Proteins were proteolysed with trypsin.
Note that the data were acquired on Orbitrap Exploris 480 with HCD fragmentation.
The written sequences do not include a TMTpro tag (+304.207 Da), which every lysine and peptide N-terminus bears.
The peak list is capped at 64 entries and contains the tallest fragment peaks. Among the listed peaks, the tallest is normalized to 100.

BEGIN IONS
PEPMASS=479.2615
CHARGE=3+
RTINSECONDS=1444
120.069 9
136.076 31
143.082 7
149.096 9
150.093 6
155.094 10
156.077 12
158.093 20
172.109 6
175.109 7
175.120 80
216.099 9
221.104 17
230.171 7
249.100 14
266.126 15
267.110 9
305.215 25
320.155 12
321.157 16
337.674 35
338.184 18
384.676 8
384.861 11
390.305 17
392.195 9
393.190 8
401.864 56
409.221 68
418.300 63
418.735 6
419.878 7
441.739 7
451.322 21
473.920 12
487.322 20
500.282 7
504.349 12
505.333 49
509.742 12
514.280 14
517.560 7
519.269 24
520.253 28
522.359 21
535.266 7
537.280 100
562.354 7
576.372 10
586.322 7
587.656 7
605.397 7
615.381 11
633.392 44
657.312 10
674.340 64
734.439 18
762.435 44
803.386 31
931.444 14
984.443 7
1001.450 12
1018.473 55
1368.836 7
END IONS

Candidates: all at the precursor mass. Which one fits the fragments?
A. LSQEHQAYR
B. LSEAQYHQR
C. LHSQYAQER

(A)
Totals of matched b and y ions: 15 for A, 6 for B and 4 for C.

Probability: 0.99
Fragment matches: 537.280 -> y4; 175.120 -> y1; 409.221 -> y3; 674.340 -> y5; 418.300 -> b1; 1018.473 -> y8; 505.333 -> b2; 762.435 -> b4; 633.392 -> b3; 337.674 -> y5^2+; 136.076 -> imm(Y); 803.386 -> y6; 520.253 -> y4-NH3; 305.215 -> intact tag; 519.269 -> y4-H2O; 487.322 -> b2-H2O; 158.093 -> y1-NH3; 734.439 -> a4; 338.184 -> y2; 390.305 -> a1; 321.157 -> y2-NH3; 266.126 -> int. HQ; 931.444 -> y7; 249.100 -> int. EH-H2O; 514.280 -> b6^2+; 1001.450 -> y8-NH3; 509.742 -> y8^2+; 615.381 -> b3-H2O; 657.312 -> y5-NH3; 216.099 -> int. SQ; 392.195 -> y3-NH3; 267.110 -> int. EH; 393.190 -> y6-H2O^2+; 605.397 -> a3; 441.739 -> b5-NH3^2+